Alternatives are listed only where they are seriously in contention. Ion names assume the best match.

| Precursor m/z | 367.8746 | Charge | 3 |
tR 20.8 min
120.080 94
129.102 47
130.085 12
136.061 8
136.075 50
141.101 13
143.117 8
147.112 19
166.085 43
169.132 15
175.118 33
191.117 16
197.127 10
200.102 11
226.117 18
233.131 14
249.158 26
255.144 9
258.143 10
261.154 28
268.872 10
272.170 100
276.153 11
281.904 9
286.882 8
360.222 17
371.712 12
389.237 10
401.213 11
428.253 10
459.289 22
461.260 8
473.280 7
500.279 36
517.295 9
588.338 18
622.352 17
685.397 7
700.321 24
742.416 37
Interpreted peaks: y1 175.118; y2 272.170; y3 401.213; y4 500.279; y5 685.397; y6 742.416; y6(2+) 371.712; y7(2+) 428.253; y2-NH3 255.144
Candidate peptides: {"VM(ox)IGK(cam)VEPR": "90%"}
Chemical formula: C47H84N14O14S | Theoretical neutral mass: 1100.6012 Da | Bond coverage: 7 of 8 | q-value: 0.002 | Precursor neutral mass: 1100.602 Da | Order not shown by the fragments: V1-M2

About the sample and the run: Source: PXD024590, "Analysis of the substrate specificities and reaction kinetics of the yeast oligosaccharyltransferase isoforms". Sample species: Saccharomyces cerevisiae. Conditions of this sample: strain: BY4742 derivative; material: purified oligosaccharyltransferase complex; genotype: OST3 complex only (ost6 deletion, OST3 overexpression, OST4-1D4 tag); extract: tryptic peptides, EndoH deglycosylated. The digesting enzyme was trypsin. For these measurements the instrument was Q Exactive and fragmentation was done by HCD.